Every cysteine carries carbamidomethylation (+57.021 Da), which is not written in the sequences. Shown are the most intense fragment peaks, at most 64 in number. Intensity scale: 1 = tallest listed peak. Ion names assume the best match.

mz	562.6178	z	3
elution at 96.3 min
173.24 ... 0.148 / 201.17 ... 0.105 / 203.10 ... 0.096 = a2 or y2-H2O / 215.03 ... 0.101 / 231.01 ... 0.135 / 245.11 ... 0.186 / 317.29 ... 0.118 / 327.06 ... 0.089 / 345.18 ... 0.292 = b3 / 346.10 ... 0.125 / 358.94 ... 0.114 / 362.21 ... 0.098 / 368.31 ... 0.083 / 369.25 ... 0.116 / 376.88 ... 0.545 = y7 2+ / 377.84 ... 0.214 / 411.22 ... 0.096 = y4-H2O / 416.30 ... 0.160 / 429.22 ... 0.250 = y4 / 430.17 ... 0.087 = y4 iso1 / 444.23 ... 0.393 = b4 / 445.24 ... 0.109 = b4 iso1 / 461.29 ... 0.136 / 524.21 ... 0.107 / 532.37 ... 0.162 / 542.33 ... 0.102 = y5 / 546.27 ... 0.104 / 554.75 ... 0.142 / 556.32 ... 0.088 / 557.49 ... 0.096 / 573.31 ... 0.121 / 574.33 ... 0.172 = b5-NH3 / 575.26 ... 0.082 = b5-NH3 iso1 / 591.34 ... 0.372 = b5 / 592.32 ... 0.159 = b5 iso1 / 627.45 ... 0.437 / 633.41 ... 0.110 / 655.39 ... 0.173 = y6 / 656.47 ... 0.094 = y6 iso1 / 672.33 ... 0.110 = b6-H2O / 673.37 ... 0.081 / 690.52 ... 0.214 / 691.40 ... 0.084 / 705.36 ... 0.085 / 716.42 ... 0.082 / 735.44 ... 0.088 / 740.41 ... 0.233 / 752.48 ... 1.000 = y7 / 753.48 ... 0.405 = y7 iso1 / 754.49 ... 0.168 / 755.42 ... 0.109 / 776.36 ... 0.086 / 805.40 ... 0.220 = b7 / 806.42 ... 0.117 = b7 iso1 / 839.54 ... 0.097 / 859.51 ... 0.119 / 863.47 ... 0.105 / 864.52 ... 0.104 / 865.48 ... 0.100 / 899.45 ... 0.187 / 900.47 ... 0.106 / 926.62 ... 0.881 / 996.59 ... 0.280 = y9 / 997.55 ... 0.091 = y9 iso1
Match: TENVFVDEPLIHATT
Confidence: 99%
Theoretical neutral mass: 1684.8308 Da
Precursor error: +0.4 ppm
Explained intensity: 46%
Bond coverage: 9 of 14
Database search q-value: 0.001
Protein: Kinectin (KTN1, Q86UP2)
Location: 218-232
Organism: Homo sapiens
Termini: one end was not made by the enzyme
Residues the ladder does not order: T1-N3, H12-T15

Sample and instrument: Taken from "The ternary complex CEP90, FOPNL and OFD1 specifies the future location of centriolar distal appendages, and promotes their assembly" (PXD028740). This sample is of Homo sapiens origin. The proteins were cleaved with trypsin. For these measurements the instrument was Orbitrap Fusion and fragmentation was done by CID. Fragments were measured at unit resolution, so match them within 0.5 m/z.